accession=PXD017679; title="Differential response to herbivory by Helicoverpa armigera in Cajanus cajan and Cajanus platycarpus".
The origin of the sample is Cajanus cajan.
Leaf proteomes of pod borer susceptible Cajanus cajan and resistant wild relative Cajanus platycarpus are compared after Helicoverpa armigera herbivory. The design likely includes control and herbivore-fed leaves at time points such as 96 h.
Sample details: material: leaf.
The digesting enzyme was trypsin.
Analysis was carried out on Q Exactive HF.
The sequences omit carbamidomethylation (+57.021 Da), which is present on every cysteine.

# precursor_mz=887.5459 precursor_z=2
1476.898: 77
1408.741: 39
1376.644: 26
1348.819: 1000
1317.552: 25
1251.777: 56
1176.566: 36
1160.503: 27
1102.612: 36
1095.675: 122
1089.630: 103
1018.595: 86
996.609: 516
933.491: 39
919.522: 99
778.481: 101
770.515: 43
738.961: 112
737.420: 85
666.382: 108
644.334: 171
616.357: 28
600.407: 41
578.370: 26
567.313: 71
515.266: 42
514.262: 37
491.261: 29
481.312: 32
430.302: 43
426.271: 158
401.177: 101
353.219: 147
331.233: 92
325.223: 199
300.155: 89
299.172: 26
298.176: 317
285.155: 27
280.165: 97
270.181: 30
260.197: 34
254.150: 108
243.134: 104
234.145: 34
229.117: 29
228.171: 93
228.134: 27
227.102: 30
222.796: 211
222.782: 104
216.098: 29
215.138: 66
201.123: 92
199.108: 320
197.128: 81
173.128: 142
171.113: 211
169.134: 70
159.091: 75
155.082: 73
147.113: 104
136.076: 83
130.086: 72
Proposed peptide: TPVKPGVVPEGLGLVALK
How sure: 99%
Elemental formula: C83H144N20O22 | Mass error: +0.5 ppm | Bond coverage: 13 of 17 | Protein's organism: Cajanus cajan | Neutral mass: 1773.077 Da | Order not fixed by the main ion series: T1-P2, G6-V7, P9-E10, G11-L12
Explained peaks:
y1-NH3: 130.09
y1: 147.11
internal PG: 155.08
internal PV-CO: 169.13
a2: 171.11
internal PV: 197.13
b2: 199.11
internal PE: 227.10
internal GLG: 228.13
internal VK: 228.17
internal PGV: 254.15
y2: 260.20
a3: 270.18
b3-H2O: 280.17
b3: 298.18
internal EGL: 300.16
internal PVK: 325.22
y3: 331.23
internal PGVV: 353.22
b4: 426.27
y4: 430.30
internal PEGLGL: 567.31
y6: 600.41
b13 2+: 616.36
y15 2+: 738.96
y8: 770.52
b8: 778.48
y10: 996.61
y11: 1095.68
y13: 1251.78
y14: 1348.82